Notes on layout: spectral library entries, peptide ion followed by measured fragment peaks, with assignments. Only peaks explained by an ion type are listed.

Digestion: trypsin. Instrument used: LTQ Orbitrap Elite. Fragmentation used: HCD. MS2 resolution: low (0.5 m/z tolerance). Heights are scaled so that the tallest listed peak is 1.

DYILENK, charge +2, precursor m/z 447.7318
> 129.13;0.10 y1-18
> 136.08;0.14 Imm-Y
> 147.09;0.05 y1
> 244.17;0.08 y2-17
> 251.14;1.00 a2
> 261.13;0.31 y2
> 279.11;0.23 b2
> 372.23;0.12 y3-18
> 390.25;0.13 y3
> 392.15;0.03 b3
> 503.31;0.42 y4
> 504.30;0.08 y4 iso1
> 616.40;0.39 y5
> 617.36;0.11 y5 iso1
Match confidence: very high

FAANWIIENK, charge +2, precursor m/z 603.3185
> 129.11;0.19 y1-18
> 147.09;0.12 y1
> 159.11;0.17 Imm-W
> 191.07;0.94 a2
> 219.14;1.00 b2
> 244.16;0.11 y2-17
> 261.13;0.43 y2
> 290.19;0.19 b3
> 372.16;0.35 y3-18
> 390.21;0.31 y3
> 404.24;0.13 b4
> 503.28;0.73 y4
> 504.27;0.17 y4 iso1
> 573.28;0.12 b5-17
> 590.30;0.17 b5
> 616.44;0.59 y5
> 617.31;0.16 y5 iso1
> 686.34;0.10 b6-17
> 802.49;0.48 y6
> 803.46;0.16 y6 iso1
> 916.56;0.41 y7
> 917.54;0.15 y7 iso1
> 970.54;0.09 y8-17
> 987.61;0.85 y8
> 988.58;0.43 y8 iso1
> 1058.65;0.26 y9
Match confidence: very high

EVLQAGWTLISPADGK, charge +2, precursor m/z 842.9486
> 201.15;0.48 a2
> 204.14;0.25 y2
> 229.14;0.55 b2
> 324.20;0.17 b3-18
> 342.29;0.21 b3
> 487.26;1.00 y5
> 488.15;0.18 y5 iso1
> 523.30;0.24 b5-18
> 535.31;0.17 y10-18^2
> 557.27;0.15 y6-17
> 574.32;0.94 y6
> 575.27;0.21 y6 iso1
> 663.39;0.18 y13-18^2
> 672.39;0.16 y13^2
> 687.32;0.34 y7
> 800.52;0.29 y8
> 901.54;0.47 y9
> 902.54;0.33 y9 iso1
> 1144.65;0.67 y11
> 1145.66;0.36 y11 iso1
> 1215.72;0.30 y12
Match confidence: very high

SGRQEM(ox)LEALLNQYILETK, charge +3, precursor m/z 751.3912
> 248.18;0.26 y2
> 353.27;0.16 b6^2
> 359.26;0.14 y3-18
> 377.37;0.18 y3
> 474.43;0.52 b8^2
> 490.26;0.33 y4
> 500.92;0.24 b9-18^2
> 509.92;1.00 b9^2
> 566.54;0.35 b10^2
> 603.36;0.21 y5
> 705.33;0.18 b6
> 744.09;0.20 b13^2
> 766.50;0.29 y6
> 767.47;0.15 y6 iso1
> 818.49;0.13 b7
> 825.69;0.12 b14^2
> 894.53;0.16 y7
> 947.47;0.20 b8
> 991.54;0.14 y8-17
> 1008.60;0.65 y8
> 1009.59;0.44 y8 iso1
> 1018.55;0.47 b9
> 1019.51;0.38 b9 iso1
> 1121.69;0.33 y9
> 1122.67;0.24 y9 iso1
> 1131.58;0.35 b10
Match confidence: very high

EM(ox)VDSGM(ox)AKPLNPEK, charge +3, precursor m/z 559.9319
> 147.14;0.10 y1
> 259.11;0.52 b2-18 or y2-17
> 277.06;0.09 b2
> 358.05;0.07 b3-18
> 373.15;0.14 y3
> 522.21;0.07 y9^2
> 550.65;0.15 y10^2
> 594.46;0.37 y11^2
> 642.96;0.09 y12-18^2
> 652.08;1.00 y12^2
> 697.44;0.22 y6
> 698.40;0.07 y6 iso1
> 701.57;0.73 y13^2
> 702.31;0.18 b13^2
> 896.56;0.12 y8
Match confidence: very high